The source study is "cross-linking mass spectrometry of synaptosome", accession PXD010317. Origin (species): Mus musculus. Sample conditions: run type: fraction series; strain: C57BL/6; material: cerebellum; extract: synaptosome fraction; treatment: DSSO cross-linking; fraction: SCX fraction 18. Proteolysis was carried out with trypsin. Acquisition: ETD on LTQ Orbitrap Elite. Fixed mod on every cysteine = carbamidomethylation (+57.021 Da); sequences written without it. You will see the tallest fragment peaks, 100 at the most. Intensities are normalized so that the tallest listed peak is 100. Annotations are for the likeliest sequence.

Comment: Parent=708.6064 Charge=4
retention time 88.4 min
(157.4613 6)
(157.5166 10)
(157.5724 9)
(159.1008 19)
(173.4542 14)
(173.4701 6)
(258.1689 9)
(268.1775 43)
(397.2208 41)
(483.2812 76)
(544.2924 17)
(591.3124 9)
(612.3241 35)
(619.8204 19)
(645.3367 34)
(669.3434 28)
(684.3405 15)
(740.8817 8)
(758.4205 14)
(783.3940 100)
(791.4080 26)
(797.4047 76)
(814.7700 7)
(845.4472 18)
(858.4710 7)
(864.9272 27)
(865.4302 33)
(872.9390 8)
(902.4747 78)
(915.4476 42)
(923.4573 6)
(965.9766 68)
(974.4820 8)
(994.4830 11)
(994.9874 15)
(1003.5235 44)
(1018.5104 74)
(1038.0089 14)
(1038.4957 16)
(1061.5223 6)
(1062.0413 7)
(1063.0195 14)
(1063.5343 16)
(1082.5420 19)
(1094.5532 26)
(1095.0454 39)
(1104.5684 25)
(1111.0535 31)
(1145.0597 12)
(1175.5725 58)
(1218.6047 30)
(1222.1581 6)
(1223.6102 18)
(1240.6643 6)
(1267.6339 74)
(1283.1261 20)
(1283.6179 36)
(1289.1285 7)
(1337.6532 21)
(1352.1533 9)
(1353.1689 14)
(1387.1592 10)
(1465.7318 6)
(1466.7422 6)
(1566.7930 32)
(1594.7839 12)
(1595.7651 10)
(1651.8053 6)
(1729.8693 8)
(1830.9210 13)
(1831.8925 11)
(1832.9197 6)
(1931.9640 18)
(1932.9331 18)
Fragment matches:
159.1008 z1 +R
258.1689 z2 +V
483.2812 z4 +QP
612.3241 z5 +E
669.3434 z6 +G
797.4047 z7 +Q
591.3124 z10 2+ +EVR
619.8204 z11 2+ +G
684.3405 z12 2+ +E
783.3940 z14 2+ +TP
864.9272 z15 2+ +Y
915.4476 z16 2+ +T
965.9766 z17 2+ +T
994.4830 z18 2+ +G
1038.0089 z19 2+ +S
1094.5532 z20 2+ +I
1145.0597 z21 2+ +T
1218.6047 z22 2+ +F
1283.1261 z23 2+ +E
268.1775 c2 +LH
397.2208 c3 +E
544.2924 c4 +F
645.3367 c5 +T
758.4205 c6 +I
845.4472 c7 +S
902.4747 c8 +G
1003.5235 c9 +T
1104.5684 c10 +T
1267.6339 c11 +Y
1465.7318 c13 +TP
1594.7839 c14 +E
1651.8053 c15 +G
1018.5104 c18 2+ +EVR
1082.5420 c19 2+ +Q
1111.0535 c20 2+ +G
1175.5725 c21 2+ +E
1337.6532 c24 2+ +QPV
1566.7930 z14+H
865.4302 z15 2+ M+1
994.9874 z18 2+ M+1
1095.0454 z20 2+ M+1
1283.6179 z23 2+ M+1
1466.7422 c13 M+1
Top hit: LHEFTISGTTYTPEGEVRQGEQPVR (secure, 99%)
Monoisotopic mass: 2830.3886 Da | Cleavages seen: 19 of 24 | Source protein: Sarcoplasmic/endoplasmic reticulum calcium ATPase 3 (Atp2a3, Q64518) | Protein's organism: Mus musculus | Neutral mass: 2830.396 Da | Residues the ladder does not order: L1-H2, T12-P13, E16-R18, Q22-P23